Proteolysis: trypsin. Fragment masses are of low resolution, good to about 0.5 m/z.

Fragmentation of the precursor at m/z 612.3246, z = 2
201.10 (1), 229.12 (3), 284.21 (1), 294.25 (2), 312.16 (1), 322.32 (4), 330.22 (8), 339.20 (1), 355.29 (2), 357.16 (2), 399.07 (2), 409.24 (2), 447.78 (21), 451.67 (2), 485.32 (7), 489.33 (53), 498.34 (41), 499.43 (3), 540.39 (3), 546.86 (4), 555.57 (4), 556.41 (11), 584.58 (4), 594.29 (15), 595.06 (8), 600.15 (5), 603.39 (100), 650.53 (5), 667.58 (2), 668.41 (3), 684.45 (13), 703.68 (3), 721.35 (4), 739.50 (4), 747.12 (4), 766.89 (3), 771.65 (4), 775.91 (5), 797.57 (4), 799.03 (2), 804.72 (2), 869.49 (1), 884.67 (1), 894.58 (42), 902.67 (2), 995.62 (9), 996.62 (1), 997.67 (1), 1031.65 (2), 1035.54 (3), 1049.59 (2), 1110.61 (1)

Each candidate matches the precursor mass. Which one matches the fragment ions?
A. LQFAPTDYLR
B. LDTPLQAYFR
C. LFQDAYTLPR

Best fit: B
In terms of matched b and y ions, the counts are 5 for A, 19 for B and 3 for C.

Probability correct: 0.99
Peak annotations: 322.32 y2 +FR, 485.32 y3 +Y, 556.41 y4 +A, 684.45 y5 +Q, 797.57 y6 +L, 894.58 y7 +P, 447.78 y7++, 995.62 y8 +T, 498.34 y8++, 229.12 b2 +LD, 330.22 b3 +T, 540.39 b5 +PL, 668.41 b6 +Q, 739.50 b7 +A, 902.67 b8 +Y, 1049.59 b9 +F, 489.33 y8-H2O++, 546.86 y9-H2O++, 409.24 b4-H2O, 650.53 b6-H2O, 721.35 b7-H2O, 1031.65 b9-H2O, 603.39 precursor-H2O++, 996.62 y8 13C